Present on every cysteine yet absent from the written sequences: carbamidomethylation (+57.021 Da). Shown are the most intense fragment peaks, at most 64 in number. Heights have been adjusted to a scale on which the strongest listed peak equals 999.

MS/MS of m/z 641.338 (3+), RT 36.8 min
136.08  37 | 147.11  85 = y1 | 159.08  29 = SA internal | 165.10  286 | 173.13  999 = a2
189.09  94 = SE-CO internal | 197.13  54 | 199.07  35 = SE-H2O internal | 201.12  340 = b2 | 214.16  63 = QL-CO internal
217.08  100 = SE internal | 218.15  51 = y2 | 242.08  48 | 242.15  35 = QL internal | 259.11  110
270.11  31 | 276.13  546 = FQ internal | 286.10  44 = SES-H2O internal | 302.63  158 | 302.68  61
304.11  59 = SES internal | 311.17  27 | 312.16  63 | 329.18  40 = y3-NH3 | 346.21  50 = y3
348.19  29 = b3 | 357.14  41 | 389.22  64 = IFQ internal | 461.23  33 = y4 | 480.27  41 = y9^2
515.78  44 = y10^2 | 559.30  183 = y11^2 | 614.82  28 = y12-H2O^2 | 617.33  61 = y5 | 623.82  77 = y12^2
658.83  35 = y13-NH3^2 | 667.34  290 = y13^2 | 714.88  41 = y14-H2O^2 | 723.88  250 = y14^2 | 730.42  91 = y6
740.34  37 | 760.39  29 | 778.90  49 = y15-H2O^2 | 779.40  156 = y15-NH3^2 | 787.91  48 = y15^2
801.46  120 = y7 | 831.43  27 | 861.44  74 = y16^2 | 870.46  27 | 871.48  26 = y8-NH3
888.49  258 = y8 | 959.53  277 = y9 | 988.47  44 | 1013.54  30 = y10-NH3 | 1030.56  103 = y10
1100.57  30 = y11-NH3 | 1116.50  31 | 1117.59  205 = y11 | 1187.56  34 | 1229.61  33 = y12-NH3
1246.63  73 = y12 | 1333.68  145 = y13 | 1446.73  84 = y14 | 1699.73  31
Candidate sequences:
* SIFQLSESAASAIRDQAK (99%)
Mods: none; Calculated mass: 1920.9905 Da; Cleavages seen: 16 of 17; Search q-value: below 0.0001; Taxon: Echinococcus multilocularis; Observed mass: 1920.992 Da; Order not fixed by the main ion series: S1-I2

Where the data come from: The biological material was derived from Echinococcus multilocularis. Recorded for this sample: material: metacestode vesicle tissue; method: nanoLC C18, Q Exactive, data-dependent label-free. Protein cleavage by trypsin. The fragments were produced by HCD.